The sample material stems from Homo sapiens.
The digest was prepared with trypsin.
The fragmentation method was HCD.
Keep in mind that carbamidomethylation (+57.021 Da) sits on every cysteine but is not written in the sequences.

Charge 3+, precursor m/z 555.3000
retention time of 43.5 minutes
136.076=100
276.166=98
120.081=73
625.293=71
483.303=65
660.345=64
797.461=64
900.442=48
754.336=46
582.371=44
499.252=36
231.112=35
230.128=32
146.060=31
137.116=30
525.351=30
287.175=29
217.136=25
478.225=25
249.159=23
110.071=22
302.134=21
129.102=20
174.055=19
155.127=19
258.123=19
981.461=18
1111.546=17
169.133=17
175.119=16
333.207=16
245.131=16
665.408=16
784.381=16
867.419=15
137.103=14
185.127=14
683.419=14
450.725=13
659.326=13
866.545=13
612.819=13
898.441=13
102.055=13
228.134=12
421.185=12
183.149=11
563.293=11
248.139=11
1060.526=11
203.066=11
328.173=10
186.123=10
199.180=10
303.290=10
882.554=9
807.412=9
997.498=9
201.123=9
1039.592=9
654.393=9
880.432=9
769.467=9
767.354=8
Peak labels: imm E 102.055 | b2-NH3++ 120.081 | y1 175.119 | y2 276.166 | b6-H2O++ 333.207 | y4 478.225 | b4 483.303 | b5 582.371 | y5 625.293 | b6-H2O 665.408 | b6 683.419 | y6 754.336 | a7 769.467 | b7 797.461 | y7 867.419 | y8 981.461 | b9 1039.592
Rank 1: RVLNVTNLEFSDTR (very likely, 90%)
Formula: C71H118N22O24
Error: +5.5 ppm